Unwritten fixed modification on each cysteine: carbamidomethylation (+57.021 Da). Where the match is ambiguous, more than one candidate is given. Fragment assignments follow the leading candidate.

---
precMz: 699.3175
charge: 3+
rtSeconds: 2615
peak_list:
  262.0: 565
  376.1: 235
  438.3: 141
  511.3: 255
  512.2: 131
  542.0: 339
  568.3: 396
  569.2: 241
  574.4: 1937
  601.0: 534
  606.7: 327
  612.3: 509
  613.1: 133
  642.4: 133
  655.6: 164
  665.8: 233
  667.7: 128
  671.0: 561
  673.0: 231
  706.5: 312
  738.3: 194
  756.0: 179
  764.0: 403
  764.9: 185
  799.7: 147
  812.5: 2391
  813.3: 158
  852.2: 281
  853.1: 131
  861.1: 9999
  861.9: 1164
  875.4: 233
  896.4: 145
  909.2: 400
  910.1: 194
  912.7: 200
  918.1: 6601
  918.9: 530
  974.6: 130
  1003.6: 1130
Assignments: 671.0: y13(2+); 706.5: y14(2+); 764.0: y15(2+); 861.1: y17(2+); 574.4: y17(3+); 918.1: y18(2+); 665.8: y19(3+); 262.0: b2; 376.1: b3; 812.5: b15(2+) or y16(2+)
Top hit: TCNPPDAGPMVVHCSAGVGR(me)
Probability correct: 0.35
Could also be: something unlisted (confidence 0.65)

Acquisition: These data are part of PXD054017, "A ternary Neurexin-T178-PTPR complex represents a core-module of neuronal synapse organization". Organisms in this study: Mus musculus and Rattus norvegicus. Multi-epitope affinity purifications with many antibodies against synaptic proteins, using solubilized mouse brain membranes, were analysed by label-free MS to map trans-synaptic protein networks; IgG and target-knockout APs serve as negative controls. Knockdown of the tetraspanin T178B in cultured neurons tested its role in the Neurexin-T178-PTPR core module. Sample conditions: material: brain membrane fraction; treatment: affinity purification with anti-PTPRS; method: Orbitrap Elite, CID top10. Protease: trypsin. Fragmentation technique: CID. Expect fragment mass errors of up to 0.5 m/z.